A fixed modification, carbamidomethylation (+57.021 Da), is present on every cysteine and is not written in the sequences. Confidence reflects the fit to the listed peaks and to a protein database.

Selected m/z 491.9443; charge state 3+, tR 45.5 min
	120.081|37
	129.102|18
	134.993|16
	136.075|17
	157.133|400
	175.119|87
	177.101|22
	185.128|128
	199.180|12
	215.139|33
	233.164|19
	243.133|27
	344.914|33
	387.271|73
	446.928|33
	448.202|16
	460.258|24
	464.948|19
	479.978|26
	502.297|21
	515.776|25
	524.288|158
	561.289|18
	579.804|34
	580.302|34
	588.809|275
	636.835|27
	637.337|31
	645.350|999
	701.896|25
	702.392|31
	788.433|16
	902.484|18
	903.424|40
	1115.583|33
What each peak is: 175.119 y1 +R; 387.271 y3 +LV; 502.297 y4 +D; 460.258 y7^2+ +NFR; 524.288 y8^2+ +Q; 588.809 y9^2+ +E; 645.350 y10^2+ +L; 701.896 y11^2+ +I; 185.128 b2 +AI; 788.433 y6-17; 902.484 y7-17; 515.776 y8-17^2+; 579.804 y9-18^2+; 636.835 y10-17^2+; 157.133 a2; 215.139 internal LE-28; 243.133 internal LE; 120.081 immonium F; 580.302 y9-18^2+ M+1; 637.337 y10-17^2+ M+1; 702.392 y11^2+ M+1
Candidates:
1) AILEQNFRDLVR (0.99)
Mods: none
Molecular formula: C65H108N20O19
Precursor mass error: +0.8 ppm
Explained intensity: 89%
Protein: Tripartite motif-containing protein 29 (TRIM29, Q14134)
Residues the ladder does not order: N6-R8, L10-V11

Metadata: This one is from Homo sapiens. Digestion of the proteins employed trypsin. The fragments were produced by HCD.